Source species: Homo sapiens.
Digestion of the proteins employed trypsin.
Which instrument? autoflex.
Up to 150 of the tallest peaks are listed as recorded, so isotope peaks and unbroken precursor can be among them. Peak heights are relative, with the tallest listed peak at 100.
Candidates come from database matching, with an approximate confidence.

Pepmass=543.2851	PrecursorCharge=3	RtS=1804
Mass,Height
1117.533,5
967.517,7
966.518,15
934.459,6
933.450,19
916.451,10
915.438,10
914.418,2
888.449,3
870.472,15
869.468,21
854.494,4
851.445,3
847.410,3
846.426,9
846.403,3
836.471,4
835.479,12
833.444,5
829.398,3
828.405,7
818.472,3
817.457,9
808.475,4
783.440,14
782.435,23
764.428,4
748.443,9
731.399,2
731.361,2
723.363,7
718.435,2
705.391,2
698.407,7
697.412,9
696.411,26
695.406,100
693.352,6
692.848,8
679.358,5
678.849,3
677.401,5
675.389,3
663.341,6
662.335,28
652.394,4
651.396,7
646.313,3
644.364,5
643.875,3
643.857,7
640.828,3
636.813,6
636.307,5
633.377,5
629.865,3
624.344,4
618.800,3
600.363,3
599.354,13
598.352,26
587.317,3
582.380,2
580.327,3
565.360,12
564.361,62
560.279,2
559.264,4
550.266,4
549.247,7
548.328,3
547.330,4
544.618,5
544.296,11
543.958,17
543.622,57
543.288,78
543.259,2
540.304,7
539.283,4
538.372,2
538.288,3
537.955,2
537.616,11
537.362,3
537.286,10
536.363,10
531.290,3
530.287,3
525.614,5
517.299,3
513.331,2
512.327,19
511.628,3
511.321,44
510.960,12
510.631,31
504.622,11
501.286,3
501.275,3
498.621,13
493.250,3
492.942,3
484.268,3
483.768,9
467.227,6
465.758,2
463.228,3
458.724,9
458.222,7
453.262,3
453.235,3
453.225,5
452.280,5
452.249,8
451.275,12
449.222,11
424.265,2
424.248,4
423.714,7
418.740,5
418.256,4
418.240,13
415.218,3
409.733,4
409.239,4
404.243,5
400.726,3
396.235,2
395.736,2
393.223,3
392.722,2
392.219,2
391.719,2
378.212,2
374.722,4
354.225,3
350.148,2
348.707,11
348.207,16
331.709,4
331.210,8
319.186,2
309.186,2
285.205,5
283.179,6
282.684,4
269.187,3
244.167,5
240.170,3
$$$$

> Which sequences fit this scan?
KRPS[Phospho]LPSSPSPGLPK
P(correct): 0.99

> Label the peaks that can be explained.
244.17 -> y2 +PK; 511.32 -> y5 +PGL; 598.35 -> y6 +S; 695.41 -> y7 +P; 348.21 -> y7²⁺; 782.44 -> y8 +S; 391.72 -> y8²⁺; 869.47 -> y9 +S; 966.52 -> y10 +P; 483.77 -> y10²⁺; 540.30 -> y11²⁺ +L; 285.21 -> b2 +KR; 549.25 -> b4 +PS[Phospho]; 662.34 -> b5 +L; 846.43 -> b7 +PS; 423.71 -> b7²⁺; 933.45 -> b8 +S; 467.23 -> b8²⁺; 1117.53 -> b10 +PS; 559.26 -> b10²⁺; 636.31 -> b12²⁺ +PG; 692.85 -> b13²⁺ +L; 677.40 -> y7-H2O; 764.43 -> y8-H2O; 851.45 -> y9-H2O; 451.28 -> b4-H3PO4; 564.36 -> b5-H3PO4; 282.68 -> b5-H3PO4²⁺; 331.21 -> b6-H3PO4²⁺; 748.44 -> b7-H3PO4; 828.41 -> b7-H2O; 374.72 -> b7-H3PO4²⁺; 835.48 -> b8-H3PO4; 915.44 -> b8-H2O; 418.24 -> b8-H3PO4²⁺; 458.22 -> b8-H2O²⁺; 550.27 -> b10-H2O²⁺; 587.32 -> b12-H3PO4²⁺; 643.86 -> b13-H3PO4²⁺; 510.63 -> prec-H3PO4³⁺; 537.29 -> prec-H2O³⁺; 537.62 -> prec-NH3³⁺; 543.29 -> prec³⁺; 452.25 -> internal PSPGL; 331.71 -> b6-H3PO4²⁺ iso1; 348.71 -> y7²⁺ iso1; 418.74 -> b8-H3PO4²⁺ iso1; 452.28 -> b4-H3PO4 iso1; 484.27 -> y10²⁺ iso1; 510.96 -> prec-H3PO4³⁺ iso1; 512.33 -> y5 iso1; 513.33 -> y5 iso2; 537.96 -> prec-NH3³⁺ iso1; 538.29 -> prec-NH3³⁺ iso2; 543.62 -> prec³⁺ iso1; 543.96 -> prec³⁺ iso2; 544.30 -> prec³⁺ iso3; 565.36 -> b5-H3PO4 iso1; 599.35 -> y6 iso1; 600.36 -> y6 iso2; 636.81 -> b12²⁺ iso1; 644.36 -> b13-H3PO4²⁺ iso1; 663.34 -> b5 iso1; 693.35 -> b13²⁺ iso1; 696.41 -> y7 iso1; 697.41 -> y7 iso2; 783.44 -> y8 iso1; 870.47 -> y9 iso1; 934.46 -> b8 iso1; 967.52 -> y10 iso1

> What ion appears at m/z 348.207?
You are looking at y7²⁺ at m/z 348.207, which corresponds to the last 7 residues (PSPGLPK), charge 2+.

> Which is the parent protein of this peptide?
Transforming growth factor beta-1-induced transcript 1 protein (TGFB1I1, O43294), residues 134 to 148.

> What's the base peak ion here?
m/z 695.406 is identified as y7, representing the last 7 residues (PSPGLPK), charge 1+.